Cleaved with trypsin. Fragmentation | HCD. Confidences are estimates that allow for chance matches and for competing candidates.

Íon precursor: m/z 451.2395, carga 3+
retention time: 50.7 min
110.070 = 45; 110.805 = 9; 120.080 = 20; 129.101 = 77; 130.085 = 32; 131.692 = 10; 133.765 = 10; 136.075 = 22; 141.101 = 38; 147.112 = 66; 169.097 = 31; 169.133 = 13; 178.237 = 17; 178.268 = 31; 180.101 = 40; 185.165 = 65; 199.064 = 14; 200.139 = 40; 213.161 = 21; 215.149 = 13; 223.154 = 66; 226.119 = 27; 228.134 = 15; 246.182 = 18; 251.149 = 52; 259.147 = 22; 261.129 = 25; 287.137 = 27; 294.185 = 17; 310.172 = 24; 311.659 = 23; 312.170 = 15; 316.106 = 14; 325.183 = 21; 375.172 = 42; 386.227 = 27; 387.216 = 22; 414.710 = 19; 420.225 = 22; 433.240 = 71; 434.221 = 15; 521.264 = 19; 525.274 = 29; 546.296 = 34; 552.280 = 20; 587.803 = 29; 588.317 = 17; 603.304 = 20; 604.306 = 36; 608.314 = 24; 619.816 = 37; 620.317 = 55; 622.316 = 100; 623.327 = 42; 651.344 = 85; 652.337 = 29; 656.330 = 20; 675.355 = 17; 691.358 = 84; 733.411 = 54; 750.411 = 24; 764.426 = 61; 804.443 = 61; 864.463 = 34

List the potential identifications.
IM(+15.99)NLNKPSQYK
Chance of being right: 0.99

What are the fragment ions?
129.101 y1-H2O; 130.085 y1-NH3; 136.075 imm. Y; 147.112 y1; 261.129 b2; 310.172 y2; 311.659 y5²⁺; 375.172 b3; 420.225 y3-H2O; 525.274 y4; 546.296 y9²⁺; 603.304 b10²⁺; 604.306 y5-H2O; 619.816 y10²⁺; 620.317 y10²⁺ 13C; 622.316 y5; 750.411 y6; 864.463 y7
Probable co-eluting peptide: HLVSNGFK (2+), giving 251.149 b2; 552.280 y5; 608.314 b6; 651.344 y6; 764.426 y7